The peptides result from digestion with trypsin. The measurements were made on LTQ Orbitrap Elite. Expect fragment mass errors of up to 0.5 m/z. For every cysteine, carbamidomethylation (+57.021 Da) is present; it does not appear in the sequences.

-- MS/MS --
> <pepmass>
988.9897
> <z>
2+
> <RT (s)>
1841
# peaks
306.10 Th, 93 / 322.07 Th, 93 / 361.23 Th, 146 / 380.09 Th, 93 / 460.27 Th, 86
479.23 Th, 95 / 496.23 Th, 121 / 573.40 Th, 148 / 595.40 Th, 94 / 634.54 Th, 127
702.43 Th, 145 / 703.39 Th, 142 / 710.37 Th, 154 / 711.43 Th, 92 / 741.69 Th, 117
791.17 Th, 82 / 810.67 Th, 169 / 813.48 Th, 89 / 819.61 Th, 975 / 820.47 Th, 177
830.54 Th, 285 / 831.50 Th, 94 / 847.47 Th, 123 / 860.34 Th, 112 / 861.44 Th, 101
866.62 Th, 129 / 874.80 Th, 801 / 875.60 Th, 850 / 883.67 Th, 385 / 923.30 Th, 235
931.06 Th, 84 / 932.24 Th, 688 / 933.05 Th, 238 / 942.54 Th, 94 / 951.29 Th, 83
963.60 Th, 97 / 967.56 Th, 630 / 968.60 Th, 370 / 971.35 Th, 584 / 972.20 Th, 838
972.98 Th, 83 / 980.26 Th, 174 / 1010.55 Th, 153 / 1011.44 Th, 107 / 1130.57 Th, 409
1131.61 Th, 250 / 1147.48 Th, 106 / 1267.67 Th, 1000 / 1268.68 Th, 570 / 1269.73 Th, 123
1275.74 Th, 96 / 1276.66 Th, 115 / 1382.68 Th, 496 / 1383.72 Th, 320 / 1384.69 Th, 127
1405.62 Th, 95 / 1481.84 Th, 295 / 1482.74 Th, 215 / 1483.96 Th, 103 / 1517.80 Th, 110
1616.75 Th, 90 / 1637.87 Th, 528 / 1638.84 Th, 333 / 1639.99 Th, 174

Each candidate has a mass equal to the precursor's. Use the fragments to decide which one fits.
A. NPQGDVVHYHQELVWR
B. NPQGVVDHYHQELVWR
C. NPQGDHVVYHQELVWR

Choose B, NPQGVVDHYHQELVWR.

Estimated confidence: 99%
Identified fragments:
361.23	y2
460.27	y3
479.23	b5-NH3
496.23	b5
573.40	y4
595.40	b6
634.54	y9++
702.43	y5
710.37	b7
711.43	b7 13C
741.69	y11++
791.17	y12++
813.48	y6-NH3
819.61	y13++
830.54	y6
831.50	y6 13C
847.47	b8
883.67	y14++
932.24	y15++
967.56	y7
968.60	y7 13C
980.26	parent-H2O++
1010.55	b9
1011.44	b9 13C
1130.57	y8
1131.61	y8 13C
1147.48	b10
1267.67	y9
1268.68	y9 13C
1275.74	b11
1382.68	y10
1383.72	y10 13C
1481.84	y11
1482.74	y11 13C
1517.80	b13
1616.75	b14
1637.87	y13
1638.84	y13 13C